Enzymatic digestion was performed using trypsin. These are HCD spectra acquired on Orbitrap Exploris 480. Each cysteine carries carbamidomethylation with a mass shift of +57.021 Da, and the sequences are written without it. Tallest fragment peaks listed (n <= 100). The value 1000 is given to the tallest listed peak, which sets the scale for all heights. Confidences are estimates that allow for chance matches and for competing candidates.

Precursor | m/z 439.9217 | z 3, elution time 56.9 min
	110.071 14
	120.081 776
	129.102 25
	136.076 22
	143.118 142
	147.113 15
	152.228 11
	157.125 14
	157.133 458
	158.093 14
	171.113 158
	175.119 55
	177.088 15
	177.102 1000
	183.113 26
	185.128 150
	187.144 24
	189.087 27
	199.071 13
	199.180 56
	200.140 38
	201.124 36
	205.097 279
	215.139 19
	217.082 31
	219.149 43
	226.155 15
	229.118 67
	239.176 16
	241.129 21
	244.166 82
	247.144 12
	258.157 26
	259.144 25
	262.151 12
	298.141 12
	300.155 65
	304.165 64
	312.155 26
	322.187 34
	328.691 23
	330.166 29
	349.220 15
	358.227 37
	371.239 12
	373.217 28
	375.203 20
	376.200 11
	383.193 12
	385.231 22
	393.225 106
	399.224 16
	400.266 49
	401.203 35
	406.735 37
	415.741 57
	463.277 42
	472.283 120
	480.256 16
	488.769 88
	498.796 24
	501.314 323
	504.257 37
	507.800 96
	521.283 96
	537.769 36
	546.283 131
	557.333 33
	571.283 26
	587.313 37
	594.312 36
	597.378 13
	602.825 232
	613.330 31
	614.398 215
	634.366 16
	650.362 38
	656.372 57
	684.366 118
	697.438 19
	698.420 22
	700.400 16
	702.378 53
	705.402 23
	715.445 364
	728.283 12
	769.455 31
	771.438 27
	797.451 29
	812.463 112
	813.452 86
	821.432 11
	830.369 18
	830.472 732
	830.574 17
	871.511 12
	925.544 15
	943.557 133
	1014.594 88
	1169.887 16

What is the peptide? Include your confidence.
GFVAIDTLTRPK 0.99

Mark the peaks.
imm F (120.08); y1-H2O (129.10); VA-CO internal (143.12); y1 (147.11); AI-CO internal (157.13); VA internal (171.11); a2 (177.10); AI internal (185.13); TL-CO internal (187.14); DT-CO internal (189.09); DT-H2O internal (199.07); ID-CO internal (201.12); b2 (205.10); TL internal (215.14); DT internal (217.08); FV-CO internal (219.15); y2-H2O (226.16); ID internal (229.12); y2 (244.17); FV internal (247.14); TR internal (258.16); AID internal (300.16); b3 (304.17); IDT-H2O internal (312.16); IDT internal (330.17); y6-H2O 2+ (349.22); y6 2+ (358.23); LTR internal (371.24); b4 (375.20); VAID internal (399.22); y3 (400.27); AIDT internal (401.20); y7-H2O 2+ (406.74); y7 2+ (415.74); y8-H2O 2+ (463.28); y8 2+ (472.28); y9-H2O 2+ (498.80); y4 (501.31); y9 2+ (507.80); y10 2+ (557.33); y5 (614.40); y6-H2O (697.44); y6-NH3 (698.42); y6 (715.45); y7-H2O (812.46); y7-NH3 (813.45); y7 (830.47); y8-H2O (925.54); y8 (943.56); y9 (1014.59)

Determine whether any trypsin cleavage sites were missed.
There are none.

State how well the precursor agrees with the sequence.
Taking 439.9224 as the calculated m/z, the error equals -1.5 ppm.